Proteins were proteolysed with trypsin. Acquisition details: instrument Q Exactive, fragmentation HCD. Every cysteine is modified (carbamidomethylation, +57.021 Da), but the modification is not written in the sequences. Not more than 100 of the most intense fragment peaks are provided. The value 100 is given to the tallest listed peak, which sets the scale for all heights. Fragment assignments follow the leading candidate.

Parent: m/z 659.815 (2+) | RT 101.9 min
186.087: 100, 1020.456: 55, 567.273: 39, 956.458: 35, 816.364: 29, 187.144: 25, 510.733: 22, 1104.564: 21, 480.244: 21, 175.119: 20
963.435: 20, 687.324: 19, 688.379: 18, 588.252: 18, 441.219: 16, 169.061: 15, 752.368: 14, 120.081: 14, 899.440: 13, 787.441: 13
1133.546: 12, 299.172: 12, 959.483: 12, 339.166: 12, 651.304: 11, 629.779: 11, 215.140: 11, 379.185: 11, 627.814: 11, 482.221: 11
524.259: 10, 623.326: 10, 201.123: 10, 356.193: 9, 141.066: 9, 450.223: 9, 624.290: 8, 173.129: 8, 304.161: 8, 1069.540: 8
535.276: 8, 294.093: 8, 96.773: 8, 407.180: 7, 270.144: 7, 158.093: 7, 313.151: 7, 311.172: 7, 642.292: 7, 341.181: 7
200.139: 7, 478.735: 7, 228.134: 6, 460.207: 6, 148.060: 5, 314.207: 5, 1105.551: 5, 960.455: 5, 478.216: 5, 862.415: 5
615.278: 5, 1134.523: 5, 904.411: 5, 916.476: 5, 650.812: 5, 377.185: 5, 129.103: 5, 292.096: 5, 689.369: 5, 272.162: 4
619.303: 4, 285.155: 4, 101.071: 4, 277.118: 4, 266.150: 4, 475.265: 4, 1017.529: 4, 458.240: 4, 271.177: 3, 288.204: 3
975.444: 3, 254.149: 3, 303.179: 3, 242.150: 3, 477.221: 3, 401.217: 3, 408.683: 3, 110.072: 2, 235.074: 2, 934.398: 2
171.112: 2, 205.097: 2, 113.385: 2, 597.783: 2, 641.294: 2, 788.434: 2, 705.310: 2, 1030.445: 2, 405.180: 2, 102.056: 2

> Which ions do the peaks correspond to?
y1 (175.119), y2 (304.161), y3 (441.219), y4 (588.252), y5 (687.324), y6 (816.364), y6 2+ (408.683), y7 (963.435), y7 2+ (482.221), y8 (1020.456), y8 2+ (510.733), y9 (1133.546), y9 2+ (567.273), y10 2+ (624.290), b2 (186.087), b3 (299.172), b4 (356.193), y4-CH4SO (524.259), y5-CH4SO (623.326), y6-CH4SO (752.368), y7-CH4SO (899.440), y7-CH4SO 2+ (450.223), y8-CH4SO (956.458), y8-CH4SO 2+ (478.735), y9-CH4SO (1069.540), y9-CH4SO 2+ (535.276), b2-NH3 (169.061), b4-NH3 (339.166), b6-NH3 (615.278), a2 (158.093), a3 (271.177), prec-CH4SO 2+ (627.814), prec-H2O 2+ (650.812), prec-NH3 2+ (651.304), internal-LG (171.112), internal-NL-CO (200.139), internal-GF (205.097), internal-NL (228.134), internal-FE (277.118), internal-NLG (285.155), Imm-E (102.056), Imm-H (110.072), Imm-F (120.081)

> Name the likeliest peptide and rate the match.
ANLGFEVM[Oxidation]HER
Reliability: firm, 99%

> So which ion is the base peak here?
m/z 186.087 is identified as b2, representing the first 2 residues (AN), charge 1+.